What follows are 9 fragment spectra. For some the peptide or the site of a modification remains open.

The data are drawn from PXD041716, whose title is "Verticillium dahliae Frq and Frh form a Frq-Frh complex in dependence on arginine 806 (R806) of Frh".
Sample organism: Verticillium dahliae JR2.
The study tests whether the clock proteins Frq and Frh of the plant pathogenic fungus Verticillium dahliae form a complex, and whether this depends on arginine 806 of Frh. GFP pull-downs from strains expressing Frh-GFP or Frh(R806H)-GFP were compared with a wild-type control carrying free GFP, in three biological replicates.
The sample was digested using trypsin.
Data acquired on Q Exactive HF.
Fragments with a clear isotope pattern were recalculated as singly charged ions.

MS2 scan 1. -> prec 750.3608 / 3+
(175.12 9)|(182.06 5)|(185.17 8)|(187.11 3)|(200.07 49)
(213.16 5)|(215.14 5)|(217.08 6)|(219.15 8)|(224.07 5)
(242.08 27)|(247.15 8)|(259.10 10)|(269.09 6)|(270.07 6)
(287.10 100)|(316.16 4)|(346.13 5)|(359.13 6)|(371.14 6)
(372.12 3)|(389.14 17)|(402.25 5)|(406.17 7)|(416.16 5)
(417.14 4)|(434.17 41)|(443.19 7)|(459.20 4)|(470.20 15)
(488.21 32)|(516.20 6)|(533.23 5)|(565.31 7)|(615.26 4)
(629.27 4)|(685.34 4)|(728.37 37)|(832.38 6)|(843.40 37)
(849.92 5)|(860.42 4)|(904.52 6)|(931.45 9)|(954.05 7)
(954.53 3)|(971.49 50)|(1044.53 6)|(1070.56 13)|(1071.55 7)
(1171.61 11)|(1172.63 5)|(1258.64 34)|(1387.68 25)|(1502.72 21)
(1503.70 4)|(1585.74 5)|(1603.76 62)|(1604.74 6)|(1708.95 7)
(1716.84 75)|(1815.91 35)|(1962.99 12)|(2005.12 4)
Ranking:
  [Carbamidomethyl]-DNFVITDESTVKDYYNIR (0.40)
  D[Carbamidomethyl]NFVITDESTVKDYYNIR (0.25)
Matched peaks, assuming the first:
175.12  y1
185.17  int VI-CO
213.16  int VI
215.14  int IT
217.08  int TD
219.15  int FV-CO
247.15  int FV
259.10  a2
269.09  b2-H2O
270.07  b2-NH3
287.10  b2
346.13  int TDE
402.25  y3
406.17  a3
416.16  b3-H2O
417.14  b3-NH3
434.17  b3
459.20  int ITDE
533.23  b4
565.31  y4
685.34  y11-H2O 2+
728.37  y5
843.40  y6
849.92  y14-H2O 2+
971.49  y7
1070.56  y8
1171.61  y9
1258.64  y10
1387.68  y11
1502.72  y12
1503.70  b13-H2O
1585.74  y13-H2O
1603.76  y13
1716.84  y14
1815.91  y15
1962.99  y16

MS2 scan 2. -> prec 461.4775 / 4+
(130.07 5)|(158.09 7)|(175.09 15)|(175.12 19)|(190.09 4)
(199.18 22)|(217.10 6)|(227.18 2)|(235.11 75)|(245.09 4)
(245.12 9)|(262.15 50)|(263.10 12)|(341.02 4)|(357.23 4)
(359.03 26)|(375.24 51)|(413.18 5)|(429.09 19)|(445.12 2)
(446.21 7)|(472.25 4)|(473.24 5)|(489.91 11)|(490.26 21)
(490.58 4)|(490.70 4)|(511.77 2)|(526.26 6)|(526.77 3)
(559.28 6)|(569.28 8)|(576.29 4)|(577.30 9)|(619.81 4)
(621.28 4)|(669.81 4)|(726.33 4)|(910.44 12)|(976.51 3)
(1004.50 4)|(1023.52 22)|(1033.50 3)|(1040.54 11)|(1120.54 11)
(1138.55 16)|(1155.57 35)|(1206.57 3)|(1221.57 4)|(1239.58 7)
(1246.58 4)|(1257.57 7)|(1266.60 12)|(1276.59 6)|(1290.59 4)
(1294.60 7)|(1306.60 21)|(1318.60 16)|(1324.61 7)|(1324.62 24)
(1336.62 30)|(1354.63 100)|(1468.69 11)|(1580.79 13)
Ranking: unknown

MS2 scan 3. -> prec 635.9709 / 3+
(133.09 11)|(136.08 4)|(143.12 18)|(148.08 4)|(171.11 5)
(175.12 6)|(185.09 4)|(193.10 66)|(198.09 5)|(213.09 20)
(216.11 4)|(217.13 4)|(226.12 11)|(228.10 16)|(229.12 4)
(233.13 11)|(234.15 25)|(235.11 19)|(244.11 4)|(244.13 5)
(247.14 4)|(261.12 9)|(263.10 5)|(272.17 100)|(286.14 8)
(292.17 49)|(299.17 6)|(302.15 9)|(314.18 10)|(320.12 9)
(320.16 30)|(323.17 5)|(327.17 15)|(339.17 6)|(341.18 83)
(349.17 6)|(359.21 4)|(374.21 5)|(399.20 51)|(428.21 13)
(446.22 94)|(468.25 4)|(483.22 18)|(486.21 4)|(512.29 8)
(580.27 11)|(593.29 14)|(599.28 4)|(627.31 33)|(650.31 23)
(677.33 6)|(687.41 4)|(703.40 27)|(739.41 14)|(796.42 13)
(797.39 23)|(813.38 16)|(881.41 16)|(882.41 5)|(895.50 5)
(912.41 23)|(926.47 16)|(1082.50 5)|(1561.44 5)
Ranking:
  [Carbamidomethyl]-YVYPPFGIDFGFPDKS (0.75)
Matched peaks:
136.08  Imm-Y
143.12  int GI-CO
171.11  int GI
185.09  int PD-CO
193.10  a1
213.09  int PD
229.12  int ID
233.13  int YP-CO
234.15  y2
235.11  int DF-CO
244.13  int DK
261.12  int YP
263.10  int DF
286.14  int GID
292.17  a2
302.15  b2-H2O
320.12  int DFG
320.16  b2
341.18  int PDK
349.17  y3
399.20  int PPFG
428.21  y4-H2O
446.22  y4
483.22  b3
580.27  b4
593.29  y5
627.31  int PPFGID
650.31  y6
677.33  b5
797.39  y7
881.41  b7
912.41  y8
1082.50  y10

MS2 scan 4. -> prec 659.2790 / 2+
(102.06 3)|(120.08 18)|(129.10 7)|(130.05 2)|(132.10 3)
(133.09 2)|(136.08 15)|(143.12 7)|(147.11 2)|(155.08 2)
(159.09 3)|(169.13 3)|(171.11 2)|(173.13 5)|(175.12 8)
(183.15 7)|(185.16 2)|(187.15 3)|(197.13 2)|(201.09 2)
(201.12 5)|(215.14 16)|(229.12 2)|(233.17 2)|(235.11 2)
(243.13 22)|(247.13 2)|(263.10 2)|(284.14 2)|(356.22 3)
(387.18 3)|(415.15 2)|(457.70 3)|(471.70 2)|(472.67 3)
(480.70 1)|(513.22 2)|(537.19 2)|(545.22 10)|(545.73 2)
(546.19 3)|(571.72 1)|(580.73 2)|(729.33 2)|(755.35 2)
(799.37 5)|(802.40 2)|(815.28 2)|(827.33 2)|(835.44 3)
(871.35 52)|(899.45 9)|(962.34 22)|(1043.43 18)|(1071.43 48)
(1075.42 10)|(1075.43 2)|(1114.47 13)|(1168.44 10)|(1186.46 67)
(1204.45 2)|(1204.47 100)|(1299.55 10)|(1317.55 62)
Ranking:
  LELFGTGDAEDL plus a calcium ion in place of two protons (+37.947 Da), site not determined (0.90)
Matched peaks:
102.06  Imm-E
120.08  Imm-F
132.10  y1
201.09  int AE
215.14  a2
229.12  y2-H2O
243.13  b2
247.13  y2
356.22  b3
871.35  b8
962.34  y9
1043.43  a10
1071.43  b10
1075.42  y10
1168.44  b11-H2O
1186.46  b11
1204.47  y11
1317.55  parent

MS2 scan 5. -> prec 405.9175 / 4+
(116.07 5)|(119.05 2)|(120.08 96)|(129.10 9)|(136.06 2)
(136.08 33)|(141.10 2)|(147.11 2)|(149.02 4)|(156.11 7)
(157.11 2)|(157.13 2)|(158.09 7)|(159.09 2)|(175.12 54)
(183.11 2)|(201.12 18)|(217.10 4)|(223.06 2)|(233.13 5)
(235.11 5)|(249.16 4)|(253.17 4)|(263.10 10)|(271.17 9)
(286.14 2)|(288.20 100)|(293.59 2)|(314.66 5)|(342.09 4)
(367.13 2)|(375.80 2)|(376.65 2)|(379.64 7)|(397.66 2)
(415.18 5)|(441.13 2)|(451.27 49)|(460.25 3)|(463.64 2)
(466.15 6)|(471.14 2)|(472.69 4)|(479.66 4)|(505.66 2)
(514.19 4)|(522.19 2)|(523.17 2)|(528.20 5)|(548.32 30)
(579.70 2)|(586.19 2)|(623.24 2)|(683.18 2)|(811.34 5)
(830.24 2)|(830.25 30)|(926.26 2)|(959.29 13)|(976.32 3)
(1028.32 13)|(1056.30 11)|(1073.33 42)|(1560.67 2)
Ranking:
  FDIGDEDENPYIR plus a calcium ion in place of two protons (+37.947 Da), site not determined (0.90)
Matched peaks:
120.08  Imm-F
136.08  Imm-Y
157.11  y1-H2O
158.09  y1-NH3
175.12  y1
235.11  a2
263.10  b2
271.17  y2-NH3
286.14  int DIG
288.20  y2
451.27  y3
548.32  y4
586.19  b5
623.24  y10 2+
830.25  b7
959.29  b8
1056.30  b9-NH3
1073.33  b9

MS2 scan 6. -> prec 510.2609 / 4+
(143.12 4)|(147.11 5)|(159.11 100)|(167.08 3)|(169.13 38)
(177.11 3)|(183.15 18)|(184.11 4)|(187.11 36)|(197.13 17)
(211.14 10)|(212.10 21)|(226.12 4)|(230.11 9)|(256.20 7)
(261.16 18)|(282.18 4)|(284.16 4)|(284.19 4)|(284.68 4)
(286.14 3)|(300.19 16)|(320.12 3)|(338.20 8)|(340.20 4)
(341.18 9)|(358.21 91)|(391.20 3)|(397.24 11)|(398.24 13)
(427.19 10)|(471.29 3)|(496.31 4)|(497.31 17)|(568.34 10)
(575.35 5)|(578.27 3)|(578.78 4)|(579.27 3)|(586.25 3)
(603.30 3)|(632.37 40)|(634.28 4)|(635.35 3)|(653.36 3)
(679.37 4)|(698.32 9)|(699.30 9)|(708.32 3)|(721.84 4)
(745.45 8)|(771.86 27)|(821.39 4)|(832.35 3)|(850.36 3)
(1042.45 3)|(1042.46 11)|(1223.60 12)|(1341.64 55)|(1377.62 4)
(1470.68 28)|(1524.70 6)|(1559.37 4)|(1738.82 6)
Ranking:
  SVLPVFGDLFLDEPIPNK + a calcium ion in place of two protons (+37.947 Da) (site open) (0.90)
Matched peaks:
147.11  y1
159.11  a2
169.13  int PV-CO
183.15  int LP-CO
184.11  int PN-CO
187.11  b2
197.13  int PV
211.14  int LP
212.10  int PN
261.16  y2
282.18  b3-H2O
284.68  y5 2+
286.14  int GDL
300.19  b3
320.12  int FGD
340.20  y3-H2O
341.18  y3-NH3
358.21  y3
397.24  b4
471.29  y4
496.31  b5
568.34  y5
603.30  y10-H2O 2+
698.32  y12 2+
771.86  y13 2+
821.39  y14 2+
832.35  y7-H2O
850.36  y7
1223.60  y10
1377.62  y12-H2O
1470.68  b13
1524.70  y13-H2O
1738.82  y15

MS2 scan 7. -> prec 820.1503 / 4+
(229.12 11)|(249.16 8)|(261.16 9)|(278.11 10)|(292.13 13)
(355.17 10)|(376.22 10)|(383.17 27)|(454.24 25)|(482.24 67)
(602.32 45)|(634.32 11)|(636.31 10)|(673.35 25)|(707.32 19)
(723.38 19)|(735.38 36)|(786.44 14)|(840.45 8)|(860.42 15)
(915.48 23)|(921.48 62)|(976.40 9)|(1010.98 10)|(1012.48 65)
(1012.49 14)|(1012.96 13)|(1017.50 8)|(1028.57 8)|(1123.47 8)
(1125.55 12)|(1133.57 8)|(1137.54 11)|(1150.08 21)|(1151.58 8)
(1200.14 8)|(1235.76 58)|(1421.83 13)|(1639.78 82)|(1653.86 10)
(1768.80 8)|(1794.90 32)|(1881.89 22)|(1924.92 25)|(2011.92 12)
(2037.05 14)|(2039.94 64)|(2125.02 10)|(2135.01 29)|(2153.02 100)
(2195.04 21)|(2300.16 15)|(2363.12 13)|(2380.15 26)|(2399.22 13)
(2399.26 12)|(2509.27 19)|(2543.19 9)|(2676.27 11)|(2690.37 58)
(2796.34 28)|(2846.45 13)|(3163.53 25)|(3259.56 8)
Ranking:
  ASSHVPGVYNILDLEEEKTEIELAPETQK, carrying a calcium ion in place of two protons (+37.947 Da) at an undetermined site (0.90)
Matched peaks:
229.12  int LD
278.11  int YN
355.17  a4
376.22  y3
383.17  b4
454.24  a5
482.24  b5
602.32  y5
636.31  b7
673.35  y6
735.38  b8
786.44  y7
915.48  y8
1012.48  b10
1028.57  y9
1125.55  b11
1133.57  y19 2+
1924.92  y16
2039.94  y17
2135.01  y18-H2O
2153.02  y18
2363.12  b21
2380.15  y20
2543.19  y21
2676.27  b24
2796.34  y24

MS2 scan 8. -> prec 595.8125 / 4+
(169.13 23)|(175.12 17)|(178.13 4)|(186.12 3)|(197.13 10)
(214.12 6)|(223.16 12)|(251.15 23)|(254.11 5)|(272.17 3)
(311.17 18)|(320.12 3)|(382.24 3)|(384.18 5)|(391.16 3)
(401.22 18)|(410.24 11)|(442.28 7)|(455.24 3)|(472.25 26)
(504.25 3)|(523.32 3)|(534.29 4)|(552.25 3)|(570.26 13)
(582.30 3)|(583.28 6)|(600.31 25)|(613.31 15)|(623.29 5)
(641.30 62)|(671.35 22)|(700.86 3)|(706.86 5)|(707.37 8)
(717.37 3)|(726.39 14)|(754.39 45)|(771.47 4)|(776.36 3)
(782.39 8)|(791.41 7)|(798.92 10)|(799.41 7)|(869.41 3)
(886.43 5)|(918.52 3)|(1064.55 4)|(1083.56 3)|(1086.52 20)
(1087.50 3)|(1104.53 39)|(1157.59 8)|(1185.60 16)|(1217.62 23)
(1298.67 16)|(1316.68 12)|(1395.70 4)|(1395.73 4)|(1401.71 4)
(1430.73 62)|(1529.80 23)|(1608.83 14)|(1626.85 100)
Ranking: unidentified

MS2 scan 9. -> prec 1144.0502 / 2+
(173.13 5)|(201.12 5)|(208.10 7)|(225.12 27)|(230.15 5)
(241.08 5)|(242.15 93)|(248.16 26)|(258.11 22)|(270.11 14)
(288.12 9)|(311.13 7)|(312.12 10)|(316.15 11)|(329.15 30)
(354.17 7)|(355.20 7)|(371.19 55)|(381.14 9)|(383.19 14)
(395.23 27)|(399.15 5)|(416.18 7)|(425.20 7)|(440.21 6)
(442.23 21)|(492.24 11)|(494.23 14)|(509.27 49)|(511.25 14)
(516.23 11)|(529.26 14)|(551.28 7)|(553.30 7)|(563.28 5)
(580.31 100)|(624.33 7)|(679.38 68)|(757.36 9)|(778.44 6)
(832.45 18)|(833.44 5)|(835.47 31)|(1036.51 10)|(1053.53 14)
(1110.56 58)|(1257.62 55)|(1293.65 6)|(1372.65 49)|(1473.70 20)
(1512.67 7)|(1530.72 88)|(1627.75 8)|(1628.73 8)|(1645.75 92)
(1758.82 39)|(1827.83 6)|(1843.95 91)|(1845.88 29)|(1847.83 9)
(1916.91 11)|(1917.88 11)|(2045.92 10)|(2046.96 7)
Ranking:
  LQEASLDGTDFGW[Dioxidation]GVVANFTK (0.90)
Chemical formula: C102H151N25O35
Mass error: +2.4 ppm
Matched peaks:
173.13  int SL-CO
201.12  int SL
225.12  b2-NH3
230.15  y2-H2O
242.15  b2
248.16  y2
258.11  int QE
270.11  int EAS-H2O
288.12  int EAS
311.13  int QEA-H2O
316.15  int SLD
329.15  int QEA
354.17  b3-NH3
371.19  b3
395.23  y3
416.18  int QEAS
425.20  b4-NH3
442.23  b4
492.24  y4-NH3
509.27  y4
511.25  b5-H2O
529.26  b5
563.28  y5-NH3
580.31  y5
624.33  b6-H2O
679.38  y6
757.36  b7
778.44  y7
835.47  y8
1036.51  y9-NH3
1053.53  y9
1110.56  y10
1257.62  y11
1372.65  y12
1473.70  y13
1530.72  y14
1627.75  y15-H2O
1628.73  y15-NH3
1645.75  y15
1758.82  y16
1827.83  y17-H2O
1845.88  y17
1916.91  y18
2045.92  y19